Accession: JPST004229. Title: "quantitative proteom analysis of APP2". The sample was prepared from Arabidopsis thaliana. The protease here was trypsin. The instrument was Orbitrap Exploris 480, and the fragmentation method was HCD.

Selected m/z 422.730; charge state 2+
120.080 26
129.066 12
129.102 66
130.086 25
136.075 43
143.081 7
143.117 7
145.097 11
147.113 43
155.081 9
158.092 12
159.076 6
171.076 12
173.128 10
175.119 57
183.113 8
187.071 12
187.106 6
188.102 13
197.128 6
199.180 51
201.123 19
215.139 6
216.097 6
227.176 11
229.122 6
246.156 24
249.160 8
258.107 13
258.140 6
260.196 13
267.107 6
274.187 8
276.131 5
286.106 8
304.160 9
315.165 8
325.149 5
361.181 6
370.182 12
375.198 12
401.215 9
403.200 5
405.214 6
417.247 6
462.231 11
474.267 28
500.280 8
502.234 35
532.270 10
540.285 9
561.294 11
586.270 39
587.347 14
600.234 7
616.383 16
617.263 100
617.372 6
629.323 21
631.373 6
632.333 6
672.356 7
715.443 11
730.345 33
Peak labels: y1 +R 175.12, y2 +E 304.16, y3 +A 375.20, y4 +V 474.27, y5 +I 587.35, b2 +AG 129.07, b3 +E 258.11, y1-NH3 158.09, y4-NH3++ 229.12
Rank 1: AGEIVAER
Reliability: 98%
Elemental formula: C35H61N11O13 | Intensity explained: 16% | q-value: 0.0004 | Precursor neutral mass: 843.445 Da | Order taken from the database: A1-G2